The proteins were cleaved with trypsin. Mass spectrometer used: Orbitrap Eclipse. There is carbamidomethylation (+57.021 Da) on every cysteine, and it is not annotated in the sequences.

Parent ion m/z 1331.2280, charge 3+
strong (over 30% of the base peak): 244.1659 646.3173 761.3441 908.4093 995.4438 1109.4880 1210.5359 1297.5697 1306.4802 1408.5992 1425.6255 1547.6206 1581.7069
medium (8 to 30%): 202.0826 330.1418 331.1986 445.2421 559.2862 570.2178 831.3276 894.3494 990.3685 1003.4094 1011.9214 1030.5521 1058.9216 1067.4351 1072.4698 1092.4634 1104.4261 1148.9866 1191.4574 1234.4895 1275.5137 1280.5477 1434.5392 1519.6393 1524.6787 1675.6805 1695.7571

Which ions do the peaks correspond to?
244.17: y(2)+ +PK, 331.20: y(3)+ +S, 445.24: y(4)+ +N, 559.29: y(5)+ +N, 646.32: y(6)+ +S, 761.34: y(7)+ +D, 908.41: y(8)+ +F, 995.44: y(9)+ +S, 1109.49: y(10)+ +N, 1210.54: y(11)+ +T, 1297.57: y(12)+ +S, 1425.63: y(13)+ +Q, 1581.71: y(15)+ +GV, 1695.76: y(16)+ +N, 990.37: b(10)+, 1104.43: b(11)+ +N, 1191.46: b(12)+ +S, 1306.48: b(13)+ +D, 1434.54: b(14)+ +Q, 1547.62: b(15)+ +L, 1675.68: b(16)+ +Q, 1003.41: b(19)++ +ESN, 1067.44: b(20)++ +Q, 1234.49: b(23)++ +YNG, 1092.46: y(10)-NH3+, 1280.55: y(12)-NH3+, 1408.60: y(13)-NH3+, 894.35: b(17)-NH3++, 1058.92: b(20)-NH3++, 1275.51: b(24)-NH3++, 202.08: int(NS), 330.14: int(SNQ)

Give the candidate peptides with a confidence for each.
{"SSGEDGGEDRNSDQLQESNQYNGVQSTNSFDSNNSPK": "99%"}